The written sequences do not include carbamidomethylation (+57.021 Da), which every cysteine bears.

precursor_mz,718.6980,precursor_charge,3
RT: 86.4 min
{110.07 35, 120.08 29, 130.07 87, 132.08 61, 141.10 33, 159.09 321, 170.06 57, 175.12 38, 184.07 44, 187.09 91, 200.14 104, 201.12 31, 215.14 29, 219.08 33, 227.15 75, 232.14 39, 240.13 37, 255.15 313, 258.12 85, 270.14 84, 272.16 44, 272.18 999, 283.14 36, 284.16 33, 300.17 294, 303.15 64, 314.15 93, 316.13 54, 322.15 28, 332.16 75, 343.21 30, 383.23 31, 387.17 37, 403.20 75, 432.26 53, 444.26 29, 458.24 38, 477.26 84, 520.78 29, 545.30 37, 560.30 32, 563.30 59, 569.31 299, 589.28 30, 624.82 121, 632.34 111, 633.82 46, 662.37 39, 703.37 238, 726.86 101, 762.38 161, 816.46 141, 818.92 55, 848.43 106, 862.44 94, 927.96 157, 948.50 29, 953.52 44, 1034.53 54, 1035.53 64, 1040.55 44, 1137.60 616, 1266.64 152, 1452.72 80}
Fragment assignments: 175.12: y1; 272.18: y2; 343.21: y3; 444.26: y4; 545.30: y5; 632.34: y6; 703.37: y7; 816.46: y8; 953.52: y9; 477.26: y9++; 1040.55: y10; 520.78: y10++; 1137.60: y11; 569.31: y11++; 1266.64: y12; 633.82: y12++; 1452.72: y13; 726.86: y13++; 762.38: y14++; 818.92: y15++; 862.44: y16++; 927.96: y17++; 300.17: b2; 560.30: y11-H2O++; 624.82: y12-H2O++; 201.12: SL internal; 219.08: MS internal; 258.12: AW internal; 270.14: TAP internal; 272.16: SLA internal; 314.15: IMS-H2O internal; 316.13: WE internal; 322.15: PSH internal; 332.16: IMS internal; 387.17: AWE internal; 403.20: MSLA internal; 458.24: SLAW internal; 110.07: imm H; 159.09: imm W
Peptide call: WIMSLAWEPSHLASTTAPR
Match probability: 0.99
Mods: none
Molecular formula: C98H148N26O27S
Explained intensity: 76%
Source protein: Notchless-like WD40 repeat-containing protein (A0A0F7SIP1)
Location: 253-271
Observed mass: 2153.072 Da
Residues the ladder does not order: W1-I2

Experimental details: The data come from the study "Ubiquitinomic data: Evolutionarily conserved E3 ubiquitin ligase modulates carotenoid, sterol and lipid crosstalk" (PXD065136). The origin of the sample is Phaffia rhodozyma. Sample details: strain: CBS 6938; material: cells; time: 12 h culture; extract: K-ε-GG ubiquitin remnant peptide enrichment. The protease used was trypsin. Run on Q Exactive HF-X, fragmented with HCD.